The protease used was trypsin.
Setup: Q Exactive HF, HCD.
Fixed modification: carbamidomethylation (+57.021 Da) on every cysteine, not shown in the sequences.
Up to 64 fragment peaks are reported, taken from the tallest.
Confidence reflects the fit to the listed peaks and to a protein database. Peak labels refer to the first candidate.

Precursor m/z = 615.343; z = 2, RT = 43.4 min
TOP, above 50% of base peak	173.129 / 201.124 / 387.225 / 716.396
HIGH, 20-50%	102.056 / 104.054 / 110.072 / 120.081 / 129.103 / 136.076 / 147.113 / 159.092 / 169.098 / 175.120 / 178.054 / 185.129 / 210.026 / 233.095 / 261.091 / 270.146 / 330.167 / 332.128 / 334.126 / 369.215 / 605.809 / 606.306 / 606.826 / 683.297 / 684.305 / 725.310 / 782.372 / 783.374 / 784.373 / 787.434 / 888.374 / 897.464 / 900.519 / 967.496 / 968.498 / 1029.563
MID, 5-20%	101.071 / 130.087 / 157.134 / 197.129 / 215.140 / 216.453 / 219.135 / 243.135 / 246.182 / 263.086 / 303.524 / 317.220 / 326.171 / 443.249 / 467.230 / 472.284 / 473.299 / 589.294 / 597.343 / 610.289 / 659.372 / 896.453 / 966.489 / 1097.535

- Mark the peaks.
  147.11 y1; 246.18 y2; 317.22 y3; 659.37 y7; 716.40 y8; 787.43 y9; 900.52 y10; 1029.56 y11; 201.12 b2; 330.17 b3; 443.25 b4; 129.10 y1-H2O; 130.09 y1-NH3; 966.49 b11-H2O; 173.13 a2; 606.83 precursor-NH3 2+; 102.06 imm(E)

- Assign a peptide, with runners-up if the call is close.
  #1 SIELAGGEGVAVK	0.99

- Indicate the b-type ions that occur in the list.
  b2, b3 and b4.

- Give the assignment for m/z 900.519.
  m/z 900.519 represents y10, namely the last 10 residues (LAGGEGVAVK), charge 1+.

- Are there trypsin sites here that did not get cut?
  Missed cleavages: none.

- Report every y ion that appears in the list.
  y1, y2, y3, y7, y8, y9, y10 and y11.